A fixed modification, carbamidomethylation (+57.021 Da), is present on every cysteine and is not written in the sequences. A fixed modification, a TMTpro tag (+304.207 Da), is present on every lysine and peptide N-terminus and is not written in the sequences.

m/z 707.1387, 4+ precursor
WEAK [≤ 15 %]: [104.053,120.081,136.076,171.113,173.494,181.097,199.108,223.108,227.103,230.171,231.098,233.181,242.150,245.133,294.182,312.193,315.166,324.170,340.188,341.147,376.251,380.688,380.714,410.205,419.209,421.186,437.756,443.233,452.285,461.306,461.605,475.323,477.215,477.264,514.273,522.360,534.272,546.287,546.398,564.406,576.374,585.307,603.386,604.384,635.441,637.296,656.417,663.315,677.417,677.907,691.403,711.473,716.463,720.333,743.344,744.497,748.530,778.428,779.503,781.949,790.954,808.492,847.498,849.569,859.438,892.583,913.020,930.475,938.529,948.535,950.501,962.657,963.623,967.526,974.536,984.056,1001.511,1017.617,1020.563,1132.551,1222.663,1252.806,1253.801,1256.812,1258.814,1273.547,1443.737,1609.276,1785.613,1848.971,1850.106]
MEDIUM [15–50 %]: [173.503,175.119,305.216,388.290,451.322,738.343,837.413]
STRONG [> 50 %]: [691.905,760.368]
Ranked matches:
* GDCTVLKPTLMAAVPEIMDR	very strong
Elemental formula: C110[13C]14H211N27[15N]4O36S3
Calculated monoisotopic mass: 2824.5146 Da
Precursor mass error: +3.9 ppm
Bond coverage: 16 of 19
Source protein: Long-chain-fatty-acid--CoA ligase 4 (Acsl4, Q9QUJ7)
Organism: Mus musculus
Neutral mass: 2824.526 Da
Residues whose order the peaks leave open: G1-D2, P8-T9, M18-D19
Peak annotations: {"104.053": "Imm-M", "171.113": "int AV", "175.119": "y(1)", "181.097": "int PT-H2O", "199.108": "int PT", "227.103": "int PE", "242.150": "int AAV", "245.133": "int LM", "294.182": "int PTL-H2O", "305.216": "cleaved tag", "312.193": "int PTL", "340.188": "int PEI", "380.688": "y(6)^2", "421.186": "y(3)", "443.233": "int PTLM", "477.264": "b(2)", "514.273": "int PTLMA", "534.272": "y(4)", "546.398": "int LK", "585.307": "int PTLMAA", "637.296": "b(3)", "663.315": "y(5)", "691.905": "b(7)^2", "720.333": "b(4)-H2O", "738.343": "b(4)", "743.344": "y(6)-NH3", "744.497": "int LKPT", "760.368": "y(6)", "781.949": "b(9)-H2O^2", "790.954": "b(9)^2", "837.413": "b(5)", "847.498": "b(10)^2", "859.438": "y(7)", "913.020": "b(11)^2", "930.475": "y(8)", "938.529": "y(14)^2", "948.535": "b(12)^2", "950.501": "b(6)", "984.056": "b(13)^2", "1001.511": "y(9)", "1132.551": "y(10)", "1443.737": "y(13)"}

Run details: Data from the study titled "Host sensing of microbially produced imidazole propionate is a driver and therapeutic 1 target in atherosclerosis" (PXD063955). Sample source (organism): Mus musculus. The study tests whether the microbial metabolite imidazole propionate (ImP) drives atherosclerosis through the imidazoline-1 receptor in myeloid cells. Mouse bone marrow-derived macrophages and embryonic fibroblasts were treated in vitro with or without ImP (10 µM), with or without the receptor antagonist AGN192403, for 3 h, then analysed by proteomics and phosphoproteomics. Enzyme used for proteolysis: trypsin. MS/MS on Orbitrap Fusion, fragmentation by HCD.